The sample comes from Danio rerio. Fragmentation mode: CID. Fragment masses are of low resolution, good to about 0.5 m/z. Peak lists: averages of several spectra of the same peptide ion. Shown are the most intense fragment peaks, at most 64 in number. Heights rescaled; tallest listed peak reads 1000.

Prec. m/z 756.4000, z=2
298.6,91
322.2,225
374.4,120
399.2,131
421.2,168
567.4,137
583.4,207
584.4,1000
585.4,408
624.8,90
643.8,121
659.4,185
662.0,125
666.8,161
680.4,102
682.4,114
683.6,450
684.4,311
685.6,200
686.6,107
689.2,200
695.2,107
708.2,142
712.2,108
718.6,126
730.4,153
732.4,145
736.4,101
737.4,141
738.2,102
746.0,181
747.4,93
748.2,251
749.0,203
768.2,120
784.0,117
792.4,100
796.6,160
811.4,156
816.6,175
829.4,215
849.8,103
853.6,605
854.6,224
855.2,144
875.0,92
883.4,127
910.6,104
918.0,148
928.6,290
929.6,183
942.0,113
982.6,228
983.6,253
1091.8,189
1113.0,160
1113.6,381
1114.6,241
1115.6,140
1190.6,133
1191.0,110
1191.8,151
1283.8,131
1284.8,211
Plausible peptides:
1. VEGLMEGLVYVFR, 0.99
Mods: none
Molecular formula: C70H110N16O19S
Residues the ladder does not order: V1-E2, G3-L4, F12-R13
Peak assignments:
298.6,91 "unassigned"
322.2,225 "y2"
374.4,120 "unassigned"
399.2,131 "b4"
421.2,168 "y3"
567.4,137 "y4-NH3"
583.4,207 "unassigned"
584.4,1000 "y4"
585.4,408 "y4 13C"
624.8,90 "unassigned"
643.8,121 "unassigned"
659.4,185 "b6"
662.0,125 "unassigned"
666.8,161 "unassigned"
680.4,102 "unassigned"
682.4,114 "unassigned"
683.6,450 "y5"
684.4,311 "unassigned"
685.6,200 "unassigned"
686.6,107 "unassigned"
689.2,200 "unassigned"
695.2,107 "unassigned"
708.2,142 "unassigned"
712.2,108 "unassigned"
718.6,126 "unassigned"
730.4,153 "unassigned"
732.4,145 "unassigned"
736.4,101 "unassigned"
737.4,141 "unassigned"
738.2,102 "unassigned"
746.0,181 "unassigned"
747.4,93 "p-H2O++"
748.2,251 "unassigned"
749.0,203 "unassigned"
768.2,120 "unassigned"
784.0,117 "unassigned"
792.4,100 "unassigned"
796.6,160 "y6"
811.4,156 "b8-H2O"
816.6,175 "unassigned"
829.4,215 "b8"
849.8,103 "unassigned"
853.6,605 "y7"
854.6,224 "y7 13C"
855.2,144 "unassigned"
875.0,92 "unassigned"
883.4,127 "unassigned"
910.6,104 "b9-H2O"
918.0,148 "unassigned"
928.6,290 "b9"
929.6,183 "b9 13C"
942.0,113 "unassigned"
982.6,228 "y8"
983.6,253 "unassigned"
1091.8,189 "b10"
1113.0,160 "unassigned"
1113.6,381 "y9"
1114.6,241 "y9 13C"
1115.6,140 "unassigned"
1190.6,133 "b11"
1191.0,110 "unassigned"
1191.8,151 "unassigned"
1283.8,131 "y11"
1284.8,211 "unassigned"